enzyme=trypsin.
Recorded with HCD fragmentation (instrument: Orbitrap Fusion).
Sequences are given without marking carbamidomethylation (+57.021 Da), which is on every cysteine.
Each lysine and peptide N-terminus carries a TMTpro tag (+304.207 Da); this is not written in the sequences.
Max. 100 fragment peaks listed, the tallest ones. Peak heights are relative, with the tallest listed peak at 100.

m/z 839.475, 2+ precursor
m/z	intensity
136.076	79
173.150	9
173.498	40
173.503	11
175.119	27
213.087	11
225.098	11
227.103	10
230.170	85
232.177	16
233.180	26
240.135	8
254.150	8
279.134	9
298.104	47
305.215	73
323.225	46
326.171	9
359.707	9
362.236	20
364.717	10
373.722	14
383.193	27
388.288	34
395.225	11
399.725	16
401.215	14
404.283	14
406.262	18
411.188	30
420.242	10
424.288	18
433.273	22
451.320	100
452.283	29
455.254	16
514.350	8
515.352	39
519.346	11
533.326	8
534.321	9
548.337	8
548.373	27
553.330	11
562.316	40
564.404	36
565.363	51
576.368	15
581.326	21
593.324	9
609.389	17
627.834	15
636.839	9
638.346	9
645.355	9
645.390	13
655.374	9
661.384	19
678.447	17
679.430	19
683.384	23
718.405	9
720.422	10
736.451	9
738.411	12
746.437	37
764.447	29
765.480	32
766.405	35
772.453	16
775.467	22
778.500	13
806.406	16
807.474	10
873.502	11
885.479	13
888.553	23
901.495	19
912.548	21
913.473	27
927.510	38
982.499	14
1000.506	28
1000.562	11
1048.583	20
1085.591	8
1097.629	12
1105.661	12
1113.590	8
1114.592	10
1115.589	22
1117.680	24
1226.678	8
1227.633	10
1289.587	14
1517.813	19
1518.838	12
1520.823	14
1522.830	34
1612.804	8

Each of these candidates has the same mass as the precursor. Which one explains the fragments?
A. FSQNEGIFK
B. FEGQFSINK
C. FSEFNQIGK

Candidate B, FEGQFSINK.

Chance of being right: 99%
Annotated peaks:
451.320 → y1
565.363 → y2
678.447 → y3
765.480 → y4
912.548 → y5
1097.629 → y7
1226.678 → y8
452.283 → b1
581.326 → b2
638.346 → b3
766.405 → b4
913.473 → b5
1000.506 → b6
1113.590 → b7
1227.633 → b8
548.337 → y2-NH3
982.499 → b6-H2O
424.288 → a1
553.330 → a2
738.411 → a4
885.479 → a5
1085.591 → a7
305.215 → cleaved tag
1114.592 → b7 iso1